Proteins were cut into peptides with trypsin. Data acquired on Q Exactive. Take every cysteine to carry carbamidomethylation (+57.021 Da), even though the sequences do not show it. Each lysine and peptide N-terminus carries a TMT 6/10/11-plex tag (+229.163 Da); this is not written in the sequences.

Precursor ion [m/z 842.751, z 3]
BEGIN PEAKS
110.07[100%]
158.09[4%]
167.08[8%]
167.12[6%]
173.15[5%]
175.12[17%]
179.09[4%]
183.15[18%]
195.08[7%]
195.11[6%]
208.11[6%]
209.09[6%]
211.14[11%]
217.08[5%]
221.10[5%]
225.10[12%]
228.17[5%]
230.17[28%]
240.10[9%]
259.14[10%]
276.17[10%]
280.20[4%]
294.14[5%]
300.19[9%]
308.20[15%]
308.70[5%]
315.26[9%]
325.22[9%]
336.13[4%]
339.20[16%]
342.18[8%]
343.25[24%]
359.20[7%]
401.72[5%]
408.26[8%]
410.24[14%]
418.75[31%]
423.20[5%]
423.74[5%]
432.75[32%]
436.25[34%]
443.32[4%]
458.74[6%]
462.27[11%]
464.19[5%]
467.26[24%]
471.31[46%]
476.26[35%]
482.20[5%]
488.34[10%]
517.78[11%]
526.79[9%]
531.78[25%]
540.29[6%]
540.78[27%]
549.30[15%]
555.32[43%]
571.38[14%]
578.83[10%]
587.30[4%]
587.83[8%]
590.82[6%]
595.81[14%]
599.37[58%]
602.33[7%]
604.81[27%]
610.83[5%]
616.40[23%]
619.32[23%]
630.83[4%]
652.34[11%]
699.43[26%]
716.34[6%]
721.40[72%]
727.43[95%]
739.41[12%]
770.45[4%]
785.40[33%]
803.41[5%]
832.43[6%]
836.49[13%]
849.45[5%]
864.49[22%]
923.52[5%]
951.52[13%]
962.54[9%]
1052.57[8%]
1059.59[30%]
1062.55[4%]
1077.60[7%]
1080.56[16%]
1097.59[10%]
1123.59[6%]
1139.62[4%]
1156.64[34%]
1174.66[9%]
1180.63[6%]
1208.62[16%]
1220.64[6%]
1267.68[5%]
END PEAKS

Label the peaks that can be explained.
y1+ +R (175.12), y2+ +T (276.17), y3+ +M[+15.9949] (423.20), y5+ +PV (619.32), b1+ +L (343.25), b2+ +Q (471.31), b3+ +Q (599.37), b4+ +Q (727.43), b5+ +H (864.49), b5++ (432.75), b6+ +S (951.52), b6++ (476.26), b7+ +E (1080.56), b7++ (540.78), b8+ +Q (1208.62), b8++ (604.81), y1-NH3+ (158.09), y2-NH3+ (259.14), y3-CH4SO+ (359.20), y5-CH4SO+ (555.32), y7-H3PO4+ (785.40), y10-H3PO4+ (1123.59), y11-H3PO4+ (1220.64), y11-H3PO4++ (610.83), b5-H2O++ (423.74), b6-H2O++ (467.26), b7-H2O+ (1062.55), b7-H2O++ (531.78), b8-H2O++ (595.81), a1+ (315.26), a2+ (443.32), a3+ (571.38), a4+ (699.43), a5+ (836.49), a6+ (923.52), a7+ (1052.57), a8+ (1180.63), PP-CO internal (167.12), PL-CO internal (183.15), PP internal (195.11), PL internal (211.14), SE internal (217.08), HS internal (225.10), PPL internal (308.20), PLQ internal (339.20), QPPL internal (436.25), QHSE internal (482.20), Imm-H (110.07), tag ion (230.17)

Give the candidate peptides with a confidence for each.
  LQQQHSEQPPLQPS[+79.9663]PVM[+15.9949]TR: secure

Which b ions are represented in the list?
b1, b2, b3, b4, b5, b6, b7 and b8.

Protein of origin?
Torsin-1A-interacting protein 1 (TOR1AIP1, Q5JTV8), residues 130 to 148.